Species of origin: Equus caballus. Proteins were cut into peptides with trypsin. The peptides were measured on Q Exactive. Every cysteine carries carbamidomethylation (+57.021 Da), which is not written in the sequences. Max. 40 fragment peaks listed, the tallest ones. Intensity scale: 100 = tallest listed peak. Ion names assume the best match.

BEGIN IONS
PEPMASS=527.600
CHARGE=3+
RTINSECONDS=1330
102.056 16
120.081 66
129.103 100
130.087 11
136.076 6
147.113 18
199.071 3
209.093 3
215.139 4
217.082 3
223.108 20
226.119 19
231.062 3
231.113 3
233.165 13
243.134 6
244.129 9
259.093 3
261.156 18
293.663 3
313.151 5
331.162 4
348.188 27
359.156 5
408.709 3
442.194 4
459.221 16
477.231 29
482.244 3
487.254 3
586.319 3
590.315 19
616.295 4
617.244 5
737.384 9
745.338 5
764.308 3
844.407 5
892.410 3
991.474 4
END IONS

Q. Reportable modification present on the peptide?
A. No, nothing to report.

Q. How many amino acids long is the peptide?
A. Peptide length = 13 residues.

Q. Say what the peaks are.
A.
147.113 → y1 +K
261.156 → y2 +N
348.188 → y3 +S
477.231 → y4 +E
590.315 → y5 +I
737.384 → y6 +F
586.319 → b5
293.663 → b5²⁺
844.407 → b7 +EE
991.474 → b8 +F
129.103 → y1-H2O
130.087 → y1-NH3
244.129 → y2-NH3
331.162 → y3-NH3
459.221 → y4-H2O
199.071 → internal ES-H2O
215.139 → internal IE-CO
217.082 → internal ES
231.062 → internal DD
243.134 → internal IE
259.093 → internal EE
359.156 → internal KDD
487.254 → internal KKDD
102.056 → imm(E)
120.081 → imm(F)

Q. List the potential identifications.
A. VKKDDEEFIESNK
Chance of being right: 99%
Next best: none in contention

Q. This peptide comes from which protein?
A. Ceruloplasmin (CP, F6PQ46), residues 943 to 955.

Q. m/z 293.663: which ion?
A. The identity of the m/z 293.663 peak is b5²⁺: the first 5 residues (VKKDD), charge 2+.

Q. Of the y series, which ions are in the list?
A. y1, y2, y3, y4, y5 and y6.

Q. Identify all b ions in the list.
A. b5, b7 and b8.